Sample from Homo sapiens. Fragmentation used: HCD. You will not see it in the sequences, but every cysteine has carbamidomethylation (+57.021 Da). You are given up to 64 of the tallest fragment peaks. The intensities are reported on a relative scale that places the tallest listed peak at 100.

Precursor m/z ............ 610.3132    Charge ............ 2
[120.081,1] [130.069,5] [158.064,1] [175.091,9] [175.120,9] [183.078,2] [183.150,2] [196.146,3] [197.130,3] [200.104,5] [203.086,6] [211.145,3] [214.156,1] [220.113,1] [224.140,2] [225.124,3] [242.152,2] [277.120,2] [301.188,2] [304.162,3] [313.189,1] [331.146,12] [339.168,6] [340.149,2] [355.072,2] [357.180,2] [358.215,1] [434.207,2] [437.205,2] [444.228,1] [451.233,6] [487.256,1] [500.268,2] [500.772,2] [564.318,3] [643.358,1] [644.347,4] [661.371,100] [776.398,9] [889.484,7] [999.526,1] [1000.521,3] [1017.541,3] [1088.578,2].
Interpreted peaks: 120.081 is F immonium; 175.091 is a(2); 175.120 is y(1); 183.150 is PL-28 internal; 200.104 is AQ internal; 203.086 is b(2); 211.145 is PL internal; 214.156 is QL-28 internal; 242.152 is QL internal; 277.120 is FE internal; 304.162 is y(2); 313.189 is AQL internal; 331.146 is b(3); 357.180 is QLD internal; 358.215 is PLF internal; 434.207 is y(3)-17; 444.228 is b(4); 451.233 is y(3); 487.256 is PLFE internal; 500.268 is y(8)-18^2; 500.772 is y(8)-18^2 M+1; 564.318 is y(4); 643.358 is y(5)-18; 644.347 is y(5)-17; 661.371 is y(5); 776.398 is y(6); 889.484 is y(7); 999.526 is y(8)-18; 1000.521 is y(8)-17; 1017.541 is y(8); 1088.578 is y(9)
Interpretation: MAQLDPLFER, firm
Theoretical neutral mass: 1218.6067 Da; Explained intensity: 86%; Cleavages seen: 9 of 9; Source protein: Coiled-coil domain-containing protein 107 (CCDC107, Q8WV48); Taxon: Homo sapiens; Residues whose order the peaks leave open: none